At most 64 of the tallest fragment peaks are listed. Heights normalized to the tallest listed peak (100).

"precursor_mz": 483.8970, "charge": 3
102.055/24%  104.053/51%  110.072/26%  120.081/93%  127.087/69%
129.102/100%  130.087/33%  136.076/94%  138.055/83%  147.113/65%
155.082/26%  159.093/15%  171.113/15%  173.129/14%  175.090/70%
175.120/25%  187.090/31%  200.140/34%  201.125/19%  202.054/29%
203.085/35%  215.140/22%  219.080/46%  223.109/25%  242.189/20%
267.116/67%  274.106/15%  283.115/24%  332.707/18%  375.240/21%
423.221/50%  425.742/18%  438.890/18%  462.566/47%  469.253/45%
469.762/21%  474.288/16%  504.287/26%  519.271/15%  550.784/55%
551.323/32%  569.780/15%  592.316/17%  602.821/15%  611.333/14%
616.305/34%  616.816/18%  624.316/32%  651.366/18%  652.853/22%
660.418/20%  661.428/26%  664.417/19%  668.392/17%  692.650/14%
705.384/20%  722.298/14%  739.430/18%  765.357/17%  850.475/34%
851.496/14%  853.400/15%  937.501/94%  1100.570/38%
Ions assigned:
* 102.06 = imm(E)
* 104.05 = imm(M)
* 120.08 = imm(F)
* 129.10 = y1-H2O
* 130.09 = y1-NH3
* 136.08 = imm(Y)
* 147.11 = y1
* 155.08 = b2-CH4SO
* 219.08 = b2
* 274.11 = SGE internal
* 332.71 = y5^2
* 423.22 = y3
* 425.74 = y7^2
* 462.57 = prec-CH4SO^3
* 469.25 = y8^2
* 550.78 = y9^2
* 551.32 = y4
* 616.31 = y10^2
* 850.48 = y7
* 937.50 = y8
* 1100.57 = y9
Shortlist:
* AM[Oxidation]MYSGELKFEK - 60%
* SMMYSGELKFEK - 35%
The evidence is split between these peptides.
Observed mass: 1448.669 Da

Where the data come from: The sample analysed here came from Homo sapiens. Digestion enzyme: trypsin. These are HCD spectra.